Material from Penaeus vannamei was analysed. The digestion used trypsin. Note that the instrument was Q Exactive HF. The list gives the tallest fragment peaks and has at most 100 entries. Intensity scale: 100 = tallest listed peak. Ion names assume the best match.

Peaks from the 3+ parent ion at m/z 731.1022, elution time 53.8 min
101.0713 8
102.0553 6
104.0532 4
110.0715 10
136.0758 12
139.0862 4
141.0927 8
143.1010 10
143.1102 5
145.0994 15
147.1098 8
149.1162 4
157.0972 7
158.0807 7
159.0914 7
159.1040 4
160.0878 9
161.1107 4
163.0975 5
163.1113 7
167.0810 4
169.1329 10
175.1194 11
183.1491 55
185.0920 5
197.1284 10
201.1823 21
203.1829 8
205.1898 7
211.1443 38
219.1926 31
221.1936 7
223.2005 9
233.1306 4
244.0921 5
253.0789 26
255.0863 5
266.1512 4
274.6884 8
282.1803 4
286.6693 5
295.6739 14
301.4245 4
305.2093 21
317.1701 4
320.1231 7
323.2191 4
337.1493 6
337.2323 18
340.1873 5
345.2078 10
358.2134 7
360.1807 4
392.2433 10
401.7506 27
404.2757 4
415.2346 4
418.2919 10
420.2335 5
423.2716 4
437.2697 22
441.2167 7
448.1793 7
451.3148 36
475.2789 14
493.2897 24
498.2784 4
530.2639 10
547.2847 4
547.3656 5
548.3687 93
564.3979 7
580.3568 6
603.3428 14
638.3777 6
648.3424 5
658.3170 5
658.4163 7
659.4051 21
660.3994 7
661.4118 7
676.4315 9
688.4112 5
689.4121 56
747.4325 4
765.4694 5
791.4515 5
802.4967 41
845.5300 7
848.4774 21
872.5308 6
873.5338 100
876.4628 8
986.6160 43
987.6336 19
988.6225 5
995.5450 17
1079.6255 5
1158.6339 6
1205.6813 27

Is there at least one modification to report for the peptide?
Yes, an iTRAQ 8-plex tag on the N-terminus and an iTRAQ 8-plex tag on K15.

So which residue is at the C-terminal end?
Lysine, symbol K.

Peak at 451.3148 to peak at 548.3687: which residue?
They sit 97.0539 apart, and that matches proline (P) (residue mass 97.0528).

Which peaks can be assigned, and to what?
ion	m/z
b6	873.5338
y2	548.3687
b4	689.4121
int IP-CO	183.1491
b7	986.6160
b5	802.4967
int IP	211.1443
y1	451.3148
y8	1205.6813
b2	493.2897
y3-NH3	659.4051
y5	848.4774
cleaved tag	305.2093
y6	995.5450
y8++	603.3428
b2-H2O	475.2789
int PV	197.1284
b1	392.2433
int PV-CO	169.1329
y3	676.4315
immonium Q	101.0713
y2++	274.6884
int PIF	358.2134
int FGD	320.1231
y3-H2O	658.4163
int FGDQ	448.1793
y4	791.4515
int PIFGDQ	658.3170
int DQ	244.0921
int PIFG	415.2346
int AIP	282.1803
y6++	498.2784

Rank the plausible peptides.
* [iTRAQ8plex]-STPVLAIPIFGDQPK[iTRAQ8plex] (confidence 99%)

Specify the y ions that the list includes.
y1, y2, y3, y4, y5, y6 and y8.

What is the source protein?
UDP-glucuronosyltransferase (C7M84_001314, A0A423TU52), residues 300 to 314.

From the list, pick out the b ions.
b1, b2, b4, b5, b6 and b7.